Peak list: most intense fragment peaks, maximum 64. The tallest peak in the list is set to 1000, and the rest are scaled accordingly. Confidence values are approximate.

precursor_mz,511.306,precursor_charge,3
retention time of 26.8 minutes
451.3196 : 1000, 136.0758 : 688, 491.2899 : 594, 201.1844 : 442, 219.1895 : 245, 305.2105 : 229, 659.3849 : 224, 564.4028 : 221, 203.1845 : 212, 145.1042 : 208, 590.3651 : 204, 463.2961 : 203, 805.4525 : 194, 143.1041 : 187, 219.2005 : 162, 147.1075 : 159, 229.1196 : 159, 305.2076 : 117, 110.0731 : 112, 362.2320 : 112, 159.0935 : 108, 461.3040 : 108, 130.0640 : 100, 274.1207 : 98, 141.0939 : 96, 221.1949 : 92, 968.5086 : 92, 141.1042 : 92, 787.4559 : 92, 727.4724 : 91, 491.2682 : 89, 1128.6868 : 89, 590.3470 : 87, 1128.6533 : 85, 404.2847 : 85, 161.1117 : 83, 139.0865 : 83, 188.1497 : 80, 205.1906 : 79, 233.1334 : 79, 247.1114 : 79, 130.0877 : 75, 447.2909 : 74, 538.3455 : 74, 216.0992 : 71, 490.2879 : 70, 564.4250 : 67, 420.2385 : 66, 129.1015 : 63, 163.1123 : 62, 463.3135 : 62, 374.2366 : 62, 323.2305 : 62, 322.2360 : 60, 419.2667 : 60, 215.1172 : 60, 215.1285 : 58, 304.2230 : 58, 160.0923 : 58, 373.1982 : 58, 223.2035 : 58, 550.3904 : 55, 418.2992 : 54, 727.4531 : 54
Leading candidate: [+304.2054]-WVSQYIK[+304.2054] 0.95
Modified residues: an iTRAQ 8-plex tag on the N-terminus and an iTRAQ 8-plex tag on K7
Molecular formula: C59[13C]14H114N16[15N]2O17
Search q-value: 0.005
Peak assignments:
451.3196 : 1000 y1, 136.0758 : 688 imm Y, 491.2899 : 594 b1, 201.1844 : 442 unknown, 219.1895 : 245 unknown, 305.2105 : 229 intact tag, 659.3849 : 224 b3-H2O, 564.4028 : 221 y2, 203.1845 : 212 unknown, 145.1042 : 208 unknown, 590.3651 : 204 b2, 463.2961 : 203 a1, 805.4525 : 194 b4, 143.1041 : 187 unknown, 219.2005 : 162 unknown, 147.1075 : 159 unknown, 229.1196 : 159 unknown, 305.2076 : 117 unknown, 110.0731 : 112 unknown, 362.2320 : 112 unknown, 159.0935 : 108 imm W, 461.3040 : 108 unknown, 130.0640 : 100 unknown, 274.1207 : 98 unknown, 141.0939 : 96 unknown, 221.1949 : 92 unknown, 968.5086 : 92 b5, 141.1042 : 92 unknown, 787.4559 : 92 b4-H2O, 727.4724 : 91 y3, 491.2682 : 89 unknown, 1128.6868 : 89 unknown, 590.3470 : 87 unknown, 1128.6533 : 85 unknown, 404.2847 : 85 unknown, 161.1117 : 83 unknown, 139.0865 : 83 unknown, 188.1497 : 80 unknown, 205.1906 : 79 unknown, 233.1334 : 79 unknown, 247.1114 : 79 unknown, 130.0877 : 75 unknown, 447.2909 : 74 unknown, 538.3455 : 74 unknown, 216.0992 : 71 SQ internal, 490.2879 : 70 unknown, 564.4250 : 67 unknown, 420.2385 : 66 unknown, 129.1015 : 63 unknown, 163.1123 : 62 unknown, 463.3135 : 62 unknown, 374.2366 : 62 unknown, 323.2305 : 62 unknown, 322.2360 : 60 unknown, 419.2667 : 60 unknown, 215.1172 : 60 unknown, 215.1285 : 58 unknown, 304.2230 : 58 unknown, 160.0923 : 58 unknown, 373.1982 : 58 unknown, 223.2035 : 58 unknown, 550.3904 : 55 unknown, 418.2992 : 54 unknown, 727.4531 : 54 unknown

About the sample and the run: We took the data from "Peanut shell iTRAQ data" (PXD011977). Species sampled: Arachis hypogaea. iTRAQ-labelled peptides pooled, fractionated by high-pH (pH 9.8) reversed-phase HPLC on a Prominence system, fractions analysed on a TripleTOF 5600. Sample details: run type: fraction series; material: shell; extract: high-pH reversed-phase peptide fraction; itraq channels: mixed treatment conditions. Proteolytic enzyme: trypsin. Spectra were acquired on TripleTOF 5600.